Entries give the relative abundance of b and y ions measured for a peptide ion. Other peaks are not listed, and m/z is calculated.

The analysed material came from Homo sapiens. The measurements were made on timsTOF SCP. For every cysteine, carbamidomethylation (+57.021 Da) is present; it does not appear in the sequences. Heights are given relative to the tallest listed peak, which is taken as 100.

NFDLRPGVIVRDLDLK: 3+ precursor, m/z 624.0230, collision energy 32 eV
260.197 52 y2
375.224 31 y3
377.146 52 b3
634.367 43 b11++
646.331 23 b5
690.920 50 y12++
691.881 49 b12++
747.462 45 y13++
800.405 45 b7
804.975 63 y14++
805.936 100 b14++
858.504 24 y7
862.478 53 b15++
899.473 31 b8
971.588 33 y8

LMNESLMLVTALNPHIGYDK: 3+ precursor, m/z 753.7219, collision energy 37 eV
245.132 59 b2
359.175 72 b3
415.214 79 y7++
425.203 41 y3
482.225 88 y4
488.217 17 b4
528.777 6 y9++
564.296 17 y10++
575.249 45 b5
595.309 50 y5
614.820 70 y11++
664.354 88 y12++
688.333 52 b6
720.896 63 y13++
732.367 46 y6
786.416 66 y14++
819.374 17 b7
829.420 51 y7
842.958 53 y15++
886.474 100 y16++
943.463 42 y8
950.995 63 y17++
999.513 87 b18++
1008.017 64 y18++
1031.526 7 b9
1056.547 37 y9
1073.537 32 y19++
1127.584 23 y10
1228.632 66 y11

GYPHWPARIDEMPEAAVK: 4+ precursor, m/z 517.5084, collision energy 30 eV
246.181 15 y2
307.679 83 y6++
317.218 92 y3
318.145 38 b3
388.255 29 y4
455.204 44 b4
517.298 34 y5
551.776 54 y10++
597.296 33 b10++
614.351 100 y6
641.283 42 b5
661.817 33 b11++
713.872 74 y13++
727.338 44 b12++
745.391 42 y7
806.911 36 y14++
874.434 40 y8
875.441 41 y15++
1005.499 18 y17++
1102.545 4 y10

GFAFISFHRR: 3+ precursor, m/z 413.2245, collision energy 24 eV
351.693 50 y5++
408.235 40 y6++
468.279 40 y3
481.770 74 y7++
517.288 100 y8++
590.822 39 y9++
615.347 31 y4
702.379 14 y5
815.464 27 y6

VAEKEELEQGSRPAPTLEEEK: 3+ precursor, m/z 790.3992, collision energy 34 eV
276.155 100 y2
405.198 64 y3
428.250 84 b4
557.293 36 b5
678.841 55 b12++
686.336 40 b6
785.889 95 y14++
842.431 81 y15++
861.936 59 b16++
918.479 81 b17++
971.474 77 y17++
1013.515 8 y9
1047.521 72 b19++
1112.042 49 b20++
1135.561 47 y20++

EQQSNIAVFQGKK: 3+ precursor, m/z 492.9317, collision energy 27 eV
332.229 97 y3
587.242 85 b5
607.356 50 y5
706.425 67 y6
777.462 100 y7
890.546 71 y8
1004.589 23 y9

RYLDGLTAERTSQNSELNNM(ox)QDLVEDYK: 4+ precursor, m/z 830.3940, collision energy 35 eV
310.176 35 y2
425.203 57 y3
505.245 53 y8++
548.283 23 b4
554.246 46 y4
578.763 100 y9++
588.312 15 b10++
605.304 43 b5
635.785 52 y10++
653.314 71 y5
692.806 38 y11++
718.388 23 b6
746.381 70 b13++
749.348 44 y12++
766.398 25 y6
803.403 47 b14++
813.869 57 y13++
819.436 32 b7
846.919 58 b15++
881.425 59 y7
911.440 64 b16++
967.982 27 b17++
1009.484 45 y8
1025.003 52 b18++
1082.025 36 b19++
1156.519 30 y9
1333.627 44 b23++

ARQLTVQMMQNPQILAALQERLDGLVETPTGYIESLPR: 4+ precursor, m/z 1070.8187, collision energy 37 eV
385.256 42 y3
566.803 42 y10++
681.849 42 y12++
714.414 56 y6
797.463 90 b7
816.436 15 y15++
820.424 80 b14++
930.491 72 y17++
1004.545 82 b18++
1008.542 100 y18++
1035.547 7 y9
1073.063 63 y19++
1132.600 61 y10
1233.647 65 y11

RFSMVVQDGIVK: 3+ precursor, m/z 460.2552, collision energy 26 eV
246.181 53 y2
391.209 59 b3
416.287 51 y4
522.249 100 b4
531.314 28 y5
621.318 86 b5
659.372 26 y6
720.386 34 b6
758.441 46 y7
848.445 5 b7
857.509 54 y8
988.550 20 y9

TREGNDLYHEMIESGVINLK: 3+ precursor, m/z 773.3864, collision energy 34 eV
374.240 49 y3
393.691 81 b7++
487.324 72 y4
543.752 100 b9++
608.273 82 b10++
643.414 43 y6
673.290 18 b6
673.793 66 b11++
685.361 48 y12++
730.335 72 b12++
730.446 72 y7
766.893 97 y13++
786.374 71 b7
794.857 65 b13++
838.373 32 b14++
859.488 58 y8
866.883 80 b15++
916.418 91 b16++
949.437 45 b8
972.572 68 y9
1029.981 68 b18++
1031.001 66 y18++
1103.613 41 y10

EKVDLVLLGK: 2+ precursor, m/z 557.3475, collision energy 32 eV
258.145 53 b2
317.218 25 y3
357.213 73 b3
430.302 100 y4
472.240 40 b4
529.371 30 y5
585.324 32 b5
642.455 50 y6
684.393 22 b6
757.482 70 y7
797.477 55 b7
856.550 47 y8
910.561 19 b8

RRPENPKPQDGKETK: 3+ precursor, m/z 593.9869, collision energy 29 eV
248.160 44 y2
377.203 18 y3
439.751 81 b7++
505.298 70 y4
539.305 47 b4
562.320 68 y5
564.306 100 y10++
609.821 85 b10++
621.328 7 y11++
677.346 57 y6
1127.605 33 y10

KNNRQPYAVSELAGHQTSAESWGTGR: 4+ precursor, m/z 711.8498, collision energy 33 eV
332.164 63 y6++
333.188 80 y3
390.210 72 y4
451.236 83 b7++
486.754 78 b8++
536.288 55 b9++
576.289 54 y5
579.804 44 b10++
641.348 50 b5
644.326 69 b11++
658.803 100 y12++
700.868 62 b12++
764.897 70 b14++
792.363 41 y7
843.895 64 y16++
863.401 60 y8
887.411 59 y17++
897.456 32 b16++
901.464 59 b7
936.945 41 y18++
947.980 30 b17++
950.433 49 y9
972.464 89 y19++
1053.996 14 y20++
1179.539 15 y11

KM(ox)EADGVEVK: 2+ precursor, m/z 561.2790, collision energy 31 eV
246.181 100 y2
375.224 43 y3
405.180 36 b3
531.314 66 y5
591.244 29 b5
646.341 18 y6
648.266 53 b6
717.378 8 y7
747.334 27 b7
846.420 21 y8
876.377 4 b8
975.445 18 b9
993.456 42 y9